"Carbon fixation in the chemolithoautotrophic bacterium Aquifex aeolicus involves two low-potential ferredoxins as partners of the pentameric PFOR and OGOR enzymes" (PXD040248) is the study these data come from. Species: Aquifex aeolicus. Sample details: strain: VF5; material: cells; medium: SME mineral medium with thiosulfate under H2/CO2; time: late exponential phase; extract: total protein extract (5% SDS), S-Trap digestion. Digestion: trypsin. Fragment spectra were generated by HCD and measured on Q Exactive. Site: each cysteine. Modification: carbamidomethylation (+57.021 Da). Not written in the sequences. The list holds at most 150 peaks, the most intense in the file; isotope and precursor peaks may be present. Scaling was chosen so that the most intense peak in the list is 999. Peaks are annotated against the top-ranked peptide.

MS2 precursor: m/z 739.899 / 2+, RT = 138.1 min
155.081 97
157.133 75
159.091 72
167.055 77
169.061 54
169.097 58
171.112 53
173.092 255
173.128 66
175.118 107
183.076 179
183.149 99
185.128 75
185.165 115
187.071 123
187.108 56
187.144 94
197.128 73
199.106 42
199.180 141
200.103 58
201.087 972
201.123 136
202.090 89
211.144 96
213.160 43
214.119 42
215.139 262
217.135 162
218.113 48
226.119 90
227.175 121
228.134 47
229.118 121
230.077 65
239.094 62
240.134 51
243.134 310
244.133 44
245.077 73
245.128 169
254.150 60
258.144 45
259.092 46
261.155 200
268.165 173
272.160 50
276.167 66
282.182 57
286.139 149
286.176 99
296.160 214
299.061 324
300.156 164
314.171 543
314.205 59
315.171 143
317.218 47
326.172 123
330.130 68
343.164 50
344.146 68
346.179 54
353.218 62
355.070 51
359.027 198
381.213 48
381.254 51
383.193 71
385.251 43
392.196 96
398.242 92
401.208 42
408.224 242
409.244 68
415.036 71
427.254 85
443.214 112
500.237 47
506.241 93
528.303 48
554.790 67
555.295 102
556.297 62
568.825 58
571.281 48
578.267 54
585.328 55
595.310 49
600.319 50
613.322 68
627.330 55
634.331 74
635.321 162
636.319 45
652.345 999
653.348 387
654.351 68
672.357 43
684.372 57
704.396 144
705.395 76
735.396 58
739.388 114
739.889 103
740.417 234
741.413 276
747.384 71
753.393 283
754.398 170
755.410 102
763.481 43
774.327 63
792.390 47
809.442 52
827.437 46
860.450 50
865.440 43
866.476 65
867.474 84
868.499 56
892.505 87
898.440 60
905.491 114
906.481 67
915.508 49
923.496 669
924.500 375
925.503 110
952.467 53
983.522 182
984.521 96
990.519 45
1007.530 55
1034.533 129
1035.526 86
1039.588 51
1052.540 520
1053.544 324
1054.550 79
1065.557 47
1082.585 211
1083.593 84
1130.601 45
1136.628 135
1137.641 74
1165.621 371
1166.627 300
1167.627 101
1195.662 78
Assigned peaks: y2 261.155 | y3 408.224 | y4 555.295 | y5 652.345 | y6 753.393 | y7 866.476 | y8 923.496 | y9 1052.540 | y10 1165.621 | b2 201.087 | b3 314.171 | b4 427.254 | b6 613.322 | y5-NH3 635.321 | y8-H2O 905.491 | y9-H2O 1034.533 | b2-H2O 183.076 | b3-H2O 296.160 | b4-H2O 409.244 | b6-H2O 595.310 | b8-H2O 809.442 | a2 173.092 | a3 286.176 | a6 585.328 | internal AI-CO 157.133 | internal EG-H2O 169.061 | internal GL 171.112 | internal AI 185.128 | internal EG 187.071 | internal LT-CO 187.144 | internal LT-H2O 197.128 | internal TP 199.106 | internal IL-CO 199.180 | internal LT 215.139 | internal PF-CO 217.135 | internal IL 227.175 | internal LE 243.134 | internal PF 245.128 | internal GLT-H2O 254.150 | internal GLT 272.160 | internal LEG 300.156 | internal TPF 346.179 | internal PFF 392.196 | internal PFFN 506.241 | b2 isotope 202.090 | b3 isotope 315.171 | y4 isotope 556.297 | y5-NH3 isotope 636.319 | y5 isotope 653.348 | y5 2nd isotope 654.351 | y6 isotope 754.398 | y8 isotope 924.500 | y8 2nd isotope 925.503 | y9 isotope 1053.544 | y9 2nd isotope 1054.550 | y10 isotope 1166.627 | y10 2nd isotope 1167.627
Top candidate: EAILEGLTPFFNK
Probability: 99%
Matched intensity: 59%
Cleavages seen: 10 of 12
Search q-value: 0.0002
Protein: Nitrogen regulatory protein P-II (aq_862, O67025)
Residues: 76-88
Observed mass: 1477.783 Da
Specificity: one end was not made by the enzyme
Order not fixed by the main ion series: E1-A2, N12-K13